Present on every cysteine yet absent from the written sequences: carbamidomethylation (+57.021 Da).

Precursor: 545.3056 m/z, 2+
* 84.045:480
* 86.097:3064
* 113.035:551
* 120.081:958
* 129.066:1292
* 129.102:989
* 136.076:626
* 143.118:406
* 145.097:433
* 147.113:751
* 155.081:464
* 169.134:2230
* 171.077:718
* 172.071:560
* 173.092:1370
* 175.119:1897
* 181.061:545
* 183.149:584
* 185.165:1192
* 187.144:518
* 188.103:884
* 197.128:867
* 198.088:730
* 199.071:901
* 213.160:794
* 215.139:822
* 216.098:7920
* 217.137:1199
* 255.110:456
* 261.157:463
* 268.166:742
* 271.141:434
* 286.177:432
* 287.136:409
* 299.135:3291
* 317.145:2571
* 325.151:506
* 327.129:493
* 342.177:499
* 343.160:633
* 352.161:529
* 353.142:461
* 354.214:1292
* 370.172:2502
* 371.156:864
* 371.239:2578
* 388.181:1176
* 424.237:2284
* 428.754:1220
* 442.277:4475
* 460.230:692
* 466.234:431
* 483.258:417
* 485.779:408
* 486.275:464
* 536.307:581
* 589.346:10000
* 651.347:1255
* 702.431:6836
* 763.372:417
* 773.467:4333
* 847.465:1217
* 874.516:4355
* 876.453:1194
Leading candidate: TNTALFAPVR (prob. 99%)
PTMs: none
Monoisotopic mass: 1088.5978 Da
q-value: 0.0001
Protein match: Chitinase II/V-like catalytic domain-containing protein (PSYICH_LOCUS5929, A0A9P0GBD7)
Protein's organism: Psylliodes chrysocephalus
Measured neutral mass: 1088.597 Da
Peak annotations:
175.119  y1
371.239  y3
442.277  y4
589.346  y5
702.431  y6
773.467  y7
874.516  y8
216.098  b2
317.145  b3
388.181  b4
354.214  y3-NH3
428.754  y8-H2O(2+)
485.779  y9-H2O(2+)
198.088  b2-H2O
199.071  b2-NH3
299.135  b3-H2O
370.172  b4-H2O
371.156  b4-NH3
483.258  b5-H2O
188.103  a2
145.097  int(TA-CO)
155.081  int(TA-H2O)
169.134  int(PV-CO)
173.092  int(TA)
197.128  int(PV)
268.166  int(APV)
286.177  int(TAL)
287.136  int(NTA)
86.097  L/I immonium
120.081  F immonium

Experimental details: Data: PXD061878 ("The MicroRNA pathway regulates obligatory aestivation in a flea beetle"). Species: Psylliodes chrysocephalus. Proteolysis was carried out with trypsin. Data were collected with HCD fragmentation on Q Exactive.